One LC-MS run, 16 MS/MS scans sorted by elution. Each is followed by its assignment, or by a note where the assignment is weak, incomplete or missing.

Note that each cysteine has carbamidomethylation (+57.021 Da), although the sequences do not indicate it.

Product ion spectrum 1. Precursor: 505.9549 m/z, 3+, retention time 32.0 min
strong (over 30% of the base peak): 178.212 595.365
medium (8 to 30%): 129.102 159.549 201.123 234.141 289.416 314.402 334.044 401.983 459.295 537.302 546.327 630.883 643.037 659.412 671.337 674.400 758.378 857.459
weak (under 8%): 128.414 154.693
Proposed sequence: VTK(+114.04)AGGSAALSPSKK [0.90]
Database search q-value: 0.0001 | Protein match: Histone H1.10 (H1-10, Q92522) | Organism: Homo sapiens | Neutral mass: 1514.843 Da
Peak assignments: 129.102 is y_1-H2O, 201.123 is b_2, 459.295 is y_4, 537.302 is y_12++, 546.327 is y_5, 659.412 is y_6, 857.459 is b_9

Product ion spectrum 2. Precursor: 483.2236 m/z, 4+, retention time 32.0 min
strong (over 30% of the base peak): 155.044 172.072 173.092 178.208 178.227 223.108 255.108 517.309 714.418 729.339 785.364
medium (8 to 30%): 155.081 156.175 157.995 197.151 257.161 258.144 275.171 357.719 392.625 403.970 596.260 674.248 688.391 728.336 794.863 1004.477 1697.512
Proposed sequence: GNTAEGCVHETQEK(+114.04)QK [0.90]
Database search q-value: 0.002 | Protein match: Myb-binding protein 1A (MYBBP1A, Q9BQG0) | Organism: Homo sapiens | Neutral mass: 1928.865 Da
Peak assignments: 155.044 is b_2-NH3, 172.072 is b_2, 255.108 is b_3-H2O, 257.161 is y_2-H2O, 258.144 is y_2-NH3, 275.171 is y_2, 517.309 is y_3, 729.339 is y_11++, 785.364 is y_12-NH3++

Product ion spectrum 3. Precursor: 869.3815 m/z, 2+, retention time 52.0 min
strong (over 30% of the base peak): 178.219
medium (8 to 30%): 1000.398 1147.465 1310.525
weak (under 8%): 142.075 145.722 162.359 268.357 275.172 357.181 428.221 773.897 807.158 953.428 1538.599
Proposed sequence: GQK(+114.04)YFDSGDYNMAK [0.60]
Neutral mass: 1736.748 Da
Peak assignments: 428.221 is b_3, 1000.398 is y_9, 1147.465 is y_10, 1310.525 is y_11

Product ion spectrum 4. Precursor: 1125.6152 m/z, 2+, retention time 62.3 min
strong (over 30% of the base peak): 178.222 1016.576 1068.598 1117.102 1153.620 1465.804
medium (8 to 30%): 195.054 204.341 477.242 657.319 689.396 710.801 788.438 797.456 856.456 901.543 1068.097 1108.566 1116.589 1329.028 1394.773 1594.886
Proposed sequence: DAK(+114.04)LDKAQIHDLVLVGGSTR [0.90]
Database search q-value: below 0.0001 | Protein match: Heat shock 70 kDa protein 1A (HSPA1A, P0DMV8) | Organism: Homo sapiens | Neutral mass: 2249.216 Da
Peak assignments: 477.242 is y_5, 657.319 is b_5, 689.396 is y_7, 788.438 is y_15-H2O++, 797.456 is y_15++, 856.456 is b_7, 901.543 is y_9, 1016.576 is y_10, 1068.097 is y_19++, 1068.598 is y_19++ isotope, 1116.589 is precursor-H2O++, 1117.102 is precursor-NH3++, 1153.620 is y_11, 1394.773 is y_13, 1465.804 is y_14

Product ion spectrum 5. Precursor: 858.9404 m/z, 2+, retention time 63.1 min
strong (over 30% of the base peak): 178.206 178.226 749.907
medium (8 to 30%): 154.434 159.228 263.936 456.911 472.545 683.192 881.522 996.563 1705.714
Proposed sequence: MSPYK(+114.04)DILETHLR [0.90]
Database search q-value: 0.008 | Protein match: DNA-dependent protein kinase catalytic subunit (PRKDC, P78527) | Organism: Homo sapiens | Neutral mass: 1715.866 Da
Peak assignments: 749.907 is y_11++, 881.522 is y_7, 996.563 is y_8

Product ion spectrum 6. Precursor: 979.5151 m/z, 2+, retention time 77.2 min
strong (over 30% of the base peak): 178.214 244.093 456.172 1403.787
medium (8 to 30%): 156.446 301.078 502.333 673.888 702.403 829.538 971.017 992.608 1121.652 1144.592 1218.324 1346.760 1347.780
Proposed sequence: (-17.03)-QTGEGVGPQEYTLLK(+114.04)LK [0.75]; alternatively (-17.03)-QTGEGVGPQEYTLLKLK(+114.04) [0.15]
The fragments leave the site open.
Protein match: Leucine--tRNA ligase, cytoplasmic (LARS1, Q9P2J5) | Organism: Homo sapiens | Neutral mass: 1957.016 Da
Peak assignments (best match): 244.093 is internal GEG, 456.172 is b_5, 502.333 is y_3, 673.888 is y_10++, 702.403 is y_11++, 829.538 is y_6, 992.608 is y_7, 1121.652 is y_8, 1346.760 is y_10, 1403.787 is y_11

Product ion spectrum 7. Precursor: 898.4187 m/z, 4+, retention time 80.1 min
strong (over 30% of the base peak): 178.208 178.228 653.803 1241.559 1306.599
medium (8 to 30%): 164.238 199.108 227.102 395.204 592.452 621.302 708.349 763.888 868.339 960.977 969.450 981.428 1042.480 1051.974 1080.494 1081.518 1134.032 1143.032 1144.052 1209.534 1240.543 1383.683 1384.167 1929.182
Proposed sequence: EGIKDGATMK(+114.04)TFCGTPEYLAPEVLEDNDYGR [0.30]; alternatively EGIK(+114.04)DGATMKTFCGTPEYLAPEVLEDNDYGR [0.30]
The fragments leave the site open.
Neutral mass: 3589.646 Da
Peak assignments (best match): 395.204 is y_3, 653.803 is y_11++, 868.339 is y_7, 969.450 is b_17++, 981.428 is y_8, 1080.494 is y_9, 1134.032 is b_20-H2O++, 1143.032 is b_20++, 1209.534 is y_10, 1306.599 is y_11

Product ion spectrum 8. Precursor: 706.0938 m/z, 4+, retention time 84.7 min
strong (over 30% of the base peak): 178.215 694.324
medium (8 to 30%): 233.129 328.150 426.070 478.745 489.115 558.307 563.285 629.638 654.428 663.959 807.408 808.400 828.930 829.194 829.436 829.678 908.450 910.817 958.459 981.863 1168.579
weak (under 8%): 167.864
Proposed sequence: TPELNLDQFHDK(+114.04)TPYTIMFGPDK [0.90]
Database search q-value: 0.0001 | Protein match: Calnexin (CANX, P27824) | Organism: Homo sapiens | Neutral mass: 2820.346 Da
Peak assignments: 328.150 is b_3, 563.285 is y_5, 694.324 is y_6, 807.408 is y_7, 908.450 is y_8, 1168.579 is y_10

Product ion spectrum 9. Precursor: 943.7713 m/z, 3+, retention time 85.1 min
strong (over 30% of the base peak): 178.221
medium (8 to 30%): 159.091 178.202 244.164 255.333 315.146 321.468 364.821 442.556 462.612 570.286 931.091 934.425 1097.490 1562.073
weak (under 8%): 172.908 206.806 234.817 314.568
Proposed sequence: WQFVEK(+114.04)LQDLDTDYGSGYPNDPK [0.60]
Neutral mass: 2828.292 Da
Peak assignments: 159.091 is imm(W), 244.164 is y_2, 315.146 is b_2, 570.286 is y_5, 934.425 is y_9, 1097.490 is y_10

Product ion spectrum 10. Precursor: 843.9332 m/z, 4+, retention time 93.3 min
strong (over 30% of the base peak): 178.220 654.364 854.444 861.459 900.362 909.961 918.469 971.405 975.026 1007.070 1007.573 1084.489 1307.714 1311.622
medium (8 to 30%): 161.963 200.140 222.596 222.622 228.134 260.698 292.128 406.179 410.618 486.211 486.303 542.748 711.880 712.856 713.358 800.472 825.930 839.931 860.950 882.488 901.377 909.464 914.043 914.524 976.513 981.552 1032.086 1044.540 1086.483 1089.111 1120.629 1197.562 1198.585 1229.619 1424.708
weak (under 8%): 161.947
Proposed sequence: (-17.03)-QTNHCYIAILNIIQGEVDPTQVHK(+114.04)SLQR [0.90]
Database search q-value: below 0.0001 | Neutral mass: 3371.704 Da
Peak assignments: 200.140 is internal LN-CO, 228.134 is internal LN, 486.211 is b_8++, 542.748 is b_9++, 654.364 is y_10++, 711.880 is y_11++, 712.856 is b_12++, 713.358 is b_12++ isotope, 825.930 is y_13++, 854.444 is y_14++, 882.488 is y_6, 900.362 is b_7, 909.464 is y_15-H2O++, 909.961 is y_15-NH3++, 918.469 is y_15++, 971.405 is b_8, 975.026 is y_16++, 981.552 is y_7, 1084.489 is b_9, 1197.562 is b_10, 1307.714 is y_10, 1311.622 is b_11, 1424.708 is b_12

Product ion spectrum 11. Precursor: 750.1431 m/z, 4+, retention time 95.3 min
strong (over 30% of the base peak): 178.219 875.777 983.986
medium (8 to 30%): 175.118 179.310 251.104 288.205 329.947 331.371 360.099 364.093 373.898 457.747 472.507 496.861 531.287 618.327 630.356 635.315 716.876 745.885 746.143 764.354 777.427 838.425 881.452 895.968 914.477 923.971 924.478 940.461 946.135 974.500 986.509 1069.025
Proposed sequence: LK(+114.04)EDLLSHTTAELNYGLAHFVNEIR [0.90]
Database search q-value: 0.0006 | Protein match: Zinc finger MYM-type protein 2 (ZMYM2, Q9UBW7) | Organism: Homo sapiens | Neutral mass: 2996.543 Da
Peak assignments: 175.118 is y_1, 288.205 is y_2, 457.747 is y_7++, 531.287 is y_4, 618.327 is b_10-NH3++, 630.356 is y_5, 716.876 is y_12++, 745.885 is precursor-NH3++++, 777.427 is y_6, 838.425 is y_22+++, 881.452 is y_23+++, 914.477 is y_7, 923.971 is y_16++, 924.478 is y_16++ isotope, 974.500 is y_17++

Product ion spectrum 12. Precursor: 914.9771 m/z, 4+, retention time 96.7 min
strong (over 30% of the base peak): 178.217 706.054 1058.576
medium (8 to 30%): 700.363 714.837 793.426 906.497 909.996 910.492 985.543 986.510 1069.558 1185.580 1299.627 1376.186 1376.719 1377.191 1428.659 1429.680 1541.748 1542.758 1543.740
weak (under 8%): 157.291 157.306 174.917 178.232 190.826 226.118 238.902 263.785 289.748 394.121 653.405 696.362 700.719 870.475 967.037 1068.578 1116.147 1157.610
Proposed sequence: DKPNPQLIYDDEIPSLKIEDTVFHVFDK(+114.04)VK [0.35]; alternatively DKPNPQLIYDDEIPSLK(+114.04)IEDTVFHVFDKVK [0.20]
The fragments leave the site open.
Neutral mass: 3655.879 Da
Peak assignments (best match): 226.118 is b_2-H2O, 394.121 is internal YDD, 706.054 is y_17+++, 714.837 is b_12++, 793.426 is b_7, 906.497 is b_8, 909.996 is y_14++, 910.492 is precursor-H2O++++, 1058.576 is y_17++, 1069.558 is b_9, 1299.627 is b_11, 1376.186 is y_22++, 1428.659 is b_12, 1541.748 is b_13, 1542.758 is b_13 isotope

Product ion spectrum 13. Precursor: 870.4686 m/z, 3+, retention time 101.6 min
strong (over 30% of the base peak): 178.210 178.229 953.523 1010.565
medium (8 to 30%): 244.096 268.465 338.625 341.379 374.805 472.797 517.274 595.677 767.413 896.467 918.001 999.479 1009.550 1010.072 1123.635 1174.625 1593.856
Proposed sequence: SSSSK(+114.04)LAQLTLEQILEHLDNLR [0.90]
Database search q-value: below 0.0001 | Protein match: Integrator complex subunit 3 (INTS3, Q68E01) | Organism: Homo sapiens | Neutral mass: 2608.384 Da
Peak assignments: 244.096 is b_3-H2O, 517.274 is y_4, 767.413 is y_6, 896.467 is y_7, 918.001 is y_15++, 953.523 is y_16++, 1009.550 is y_8, 1010.072 is y_17++, 1010.565 is y_17++ isotope, 1593.856 is y_13

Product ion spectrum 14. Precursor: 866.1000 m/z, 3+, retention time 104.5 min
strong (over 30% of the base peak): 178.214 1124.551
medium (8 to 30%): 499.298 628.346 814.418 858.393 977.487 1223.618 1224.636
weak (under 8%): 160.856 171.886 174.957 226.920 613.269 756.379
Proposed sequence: GK(+114.04)ELDSNPFASLVFYWEPLNR [0.90]
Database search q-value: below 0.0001 | Protein match: Pyridoxine-5'-phosphate oxidase (PNPO, Q9NVS9) | Organism: Homo sapiens | Neutral mass: 2595.278 Da
Peak assignments: 499.298 is y_4, 628.346 is y_5, 814.418 is y_6, 858.393 is b_7, 977.487 is y_7, 1124.551 is y_8, 1223.618 is y_9

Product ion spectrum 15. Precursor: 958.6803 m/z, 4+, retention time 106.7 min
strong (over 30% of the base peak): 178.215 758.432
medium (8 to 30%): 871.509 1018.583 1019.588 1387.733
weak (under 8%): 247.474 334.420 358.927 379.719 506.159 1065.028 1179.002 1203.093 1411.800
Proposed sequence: CTEDMTEDELREFFSQYGDVM(+15.99)DVFIPK(+114.04)PFR [0.35]; alternatively CTEDM(+15.99)TEDELREFFSQYGDVMDVFIPK(+114.04)PFR [0.25]
The fragments leave the site open.
Neutral mass: 3830.692 Da
Peak assignments (best match): 379.719 is y_5++, 506.159 is b_4, 758.432 is y_5, 871.509 is y_6, 1018.583 is y_7, 1019.588 is y_7 isotope

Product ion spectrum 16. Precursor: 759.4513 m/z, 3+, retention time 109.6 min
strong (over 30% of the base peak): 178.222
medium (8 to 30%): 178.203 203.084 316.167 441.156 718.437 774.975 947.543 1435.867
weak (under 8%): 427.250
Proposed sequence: MALVLEALPQIAAK(+114.04)IAAPLTK [0.45]; alternatively MALVLEALPQIAAKIAAPLTK(+114.04) [0.15]
The fragments leave the site open.
Neutral mass: 2275.332 Da
Peak assignments (best match): 203.084 is b_2, 316.167 is b_3, 718.437 is y_13++, 774.975 is y_14++, 1435.867 is y_13

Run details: The biological material was derived from Homo sapiens. Conditions of this sample: strain: HEK293T; material: cells; genotype: mysterin RING finger mutant (H4014N) overexpression; extract: K-ε-GG ubiquitin remnant peptide enrichment. The digestion used trypsin. Fragmentation was carried out by HCD, with Orbitrap Fusion Lumos as the instrument.